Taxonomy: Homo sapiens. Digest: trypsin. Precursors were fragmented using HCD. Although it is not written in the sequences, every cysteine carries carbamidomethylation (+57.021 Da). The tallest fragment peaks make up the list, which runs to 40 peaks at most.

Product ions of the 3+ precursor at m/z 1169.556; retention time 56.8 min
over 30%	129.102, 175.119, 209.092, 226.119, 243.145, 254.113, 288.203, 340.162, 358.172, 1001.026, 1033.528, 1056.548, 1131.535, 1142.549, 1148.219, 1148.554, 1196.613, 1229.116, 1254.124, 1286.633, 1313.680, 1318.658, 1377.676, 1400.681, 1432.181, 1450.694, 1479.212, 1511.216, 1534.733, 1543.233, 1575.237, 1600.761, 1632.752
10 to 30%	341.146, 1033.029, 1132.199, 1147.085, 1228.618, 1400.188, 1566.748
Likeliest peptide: NKDQGTYEDYVEGLRVFDKEGNGTVM[Oxidation]GAEIR
Confidence: high, 90%
Could also be: -
Elemental formula: C149H232N42O54S
Monoisotopic mass: 3505.6420 Da
Backbone bonds with an ion: 11 of 30
Species: Homo sapiens
Neutral mass: 3505.646 Da
What each peak is: 175.12 y_1, 226.12 b_2-NH3, 243.15 b_2, 288.20 y_2, 340.16 b_3-H2O, 341.15 b_3-NH3, 358.17 b_3, 1001.03 y_19-CH4SO²⁺, 1033.03 y_19²⁺, 1033.53 y_19²⁺ isotope, 1056.55 y_11-CH4SO, 1131.54 y_30³⁺, 1147.09 y_21²⁺, 1148.22 parent-CH4SO³⁺, 1148.55 parent-CH4SO³⁺ isotope, 1196.61 y_22-CH4SO²⁺, 1228.62 y_22²⁺, 1229.12 y_22²⁺ isotope, 1313.68 y_13-CH4SO, 1377.68 y_13, 1400.19 y_25-CH4SO²⁺, 1400.68 y_25-CH4SO²⁺ isotope, 1432.18 y_25²⁺, 1479.21 y_27-CH4SO²⁺, 1511.22 y_27²⁺, 1575.24 y_28²⁺, 1600.76 y_29-CH4SO²⁺, 1632.75 y_29²⁺